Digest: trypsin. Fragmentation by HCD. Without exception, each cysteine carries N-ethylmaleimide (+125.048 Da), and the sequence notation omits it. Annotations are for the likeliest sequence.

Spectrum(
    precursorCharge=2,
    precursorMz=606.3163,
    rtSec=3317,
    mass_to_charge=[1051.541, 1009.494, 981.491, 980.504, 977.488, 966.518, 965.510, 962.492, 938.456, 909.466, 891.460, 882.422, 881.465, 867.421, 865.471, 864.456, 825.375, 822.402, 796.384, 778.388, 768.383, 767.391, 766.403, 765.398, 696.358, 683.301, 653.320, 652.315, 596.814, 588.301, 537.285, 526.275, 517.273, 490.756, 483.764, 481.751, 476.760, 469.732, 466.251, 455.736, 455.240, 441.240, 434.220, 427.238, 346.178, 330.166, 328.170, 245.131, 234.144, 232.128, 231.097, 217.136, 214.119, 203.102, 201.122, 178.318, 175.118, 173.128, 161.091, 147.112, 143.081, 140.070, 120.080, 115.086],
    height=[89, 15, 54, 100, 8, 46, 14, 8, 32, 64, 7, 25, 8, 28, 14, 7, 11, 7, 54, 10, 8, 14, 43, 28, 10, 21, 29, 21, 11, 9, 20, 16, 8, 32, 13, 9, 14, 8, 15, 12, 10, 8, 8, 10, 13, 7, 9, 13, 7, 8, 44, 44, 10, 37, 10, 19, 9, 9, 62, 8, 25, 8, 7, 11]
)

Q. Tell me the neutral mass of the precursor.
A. The value is 1210.618 Da, the product of (m/z − 1.00728) and 2.

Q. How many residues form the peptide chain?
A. 12 residues.

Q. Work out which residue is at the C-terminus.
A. A (alanine).

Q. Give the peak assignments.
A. 980.504 = b(9); 1051.541 = b(10); 909.466 = b(8); 161.091 = y(2); 796.384 = b(7); 490.756 = b(9)^2+; 143.081 = y(2)-H2O; 683.301 = b(6); 526.275 = b(10)^2+; 455.240 = b(8)^2+; 214.119 = y(3)-H2O; 481.751 = b(9)-H2O^2+; 517.273 = b(10)-H2O^2+; 232.128 = y(3); 768.383 = a(7); 962.492 = b(9)-H2O; 864.456 = y(9)-H2O; 891.460 = b(8)-H2O; 330.166 = b(3)

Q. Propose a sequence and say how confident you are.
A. SELSHELIAAAA
Confidence in the match: 99%

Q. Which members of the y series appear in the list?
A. y2 and y3.

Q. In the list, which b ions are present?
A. b3, b6, b7, b8, b9 and b10.

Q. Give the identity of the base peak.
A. The peak at m/z 980.504 is assigned to b(9), which represents the first 9 residues (SELSHELIA), charge 1+.

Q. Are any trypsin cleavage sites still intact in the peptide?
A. Count: 0.